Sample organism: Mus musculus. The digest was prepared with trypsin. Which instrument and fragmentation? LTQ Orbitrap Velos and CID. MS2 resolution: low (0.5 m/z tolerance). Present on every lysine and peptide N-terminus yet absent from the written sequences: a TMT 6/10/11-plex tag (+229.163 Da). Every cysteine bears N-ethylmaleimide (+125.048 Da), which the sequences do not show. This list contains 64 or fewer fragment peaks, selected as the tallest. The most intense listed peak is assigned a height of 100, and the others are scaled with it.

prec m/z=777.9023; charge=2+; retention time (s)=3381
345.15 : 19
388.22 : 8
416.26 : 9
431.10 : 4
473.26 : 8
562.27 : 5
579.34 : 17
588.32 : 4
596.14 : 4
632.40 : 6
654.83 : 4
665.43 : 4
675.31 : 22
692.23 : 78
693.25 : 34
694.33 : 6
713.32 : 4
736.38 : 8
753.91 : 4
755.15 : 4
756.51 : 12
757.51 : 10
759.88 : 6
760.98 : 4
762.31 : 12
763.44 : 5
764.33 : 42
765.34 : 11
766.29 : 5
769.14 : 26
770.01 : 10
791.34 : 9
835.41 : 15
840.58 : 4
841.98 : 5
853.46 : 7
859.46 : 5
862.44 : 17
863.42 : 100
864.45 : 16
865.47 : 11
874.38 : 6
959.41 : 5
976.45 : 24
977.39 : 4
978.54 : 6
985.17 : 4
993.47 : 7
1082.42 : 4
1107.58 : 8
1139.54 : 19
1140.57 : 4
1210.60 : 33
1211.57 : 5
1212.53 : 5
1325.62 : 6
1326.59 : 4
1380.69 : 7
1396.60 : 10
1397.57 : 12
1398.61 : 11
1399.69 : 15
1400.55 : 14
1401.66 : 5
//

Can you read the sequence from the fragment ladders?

The precursor appears at m/z 777.9023 with charge 2+; its neutral mass is 1553.790 Da.

y ions read from the C-terminal end; the starting point is water plus a proton (19.018):
y 692.23: +673.21 = a gap of unknown composition
y 791.34: +99.11 = V
y 862.44: +71.10 = A
y 976.45: +114.01 = N
y 1139.54: +163.09 = Y
y 1210.60: +71.06 = A
Last y ion to whole peptide (MH+): 344.20 = D with the terminal +229.16

b series, reading in from the N-terminus, initial value a proton (1.007):
b1 345.15: +344.14 = D with the terminal +229.16
b2 416.26: +71.11 = A
b3 579.34: +163.08 = Y
b5 764.33: +184.99 = perhaps A + N, or G + Q (order unknown)
b6 863.42: +99.09 = V
b8 1107.58: +244.16 = perhaps D + E, or F + P, or L/I + M, or M(+15.99) + P (order unknown)
b10 1380.69: +273.11 = perhaps S + W (order unknown)
MH+ - H2O - last b ion: 156.10 = R

Reading, N- to C-terminus: DAYNAV{244.16}{273.11}R (unresolved stretches are given as masses).

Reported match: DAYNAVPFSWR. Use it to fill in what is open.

244.16 Da is PF, whose residues add up to 244.121.
273.11 Da is SW, whose residues add up to 273.111.
Peptide mass: 1553.783 Da (calculated).

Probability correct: 0.99
Peaks accounted for:
ion	m/z
b_1	345.15
a_2	388.22
b_2	416.26
y_3-NH3	431.10
b_3	579.34
a_4	665.43
b_4-H2O or y_5-NH3	675.31
y_5	692.23
a_5	736.38
b_5	764.33
b_5 13C	765.34
precursor-H2O²⁺	769.14
y_6	791.34
a_6	835.41
y_7	862.44
b_6	863.42
b_6 13C	864.45
y_8-NH3	959.41
y_8	976.45
y_8 13C	977.39
b_8	1107.58
y_9	1139.54
y_9 13C	1140.57
y_10	1210.60
y_10 13C	1211.57
b_10	1380.69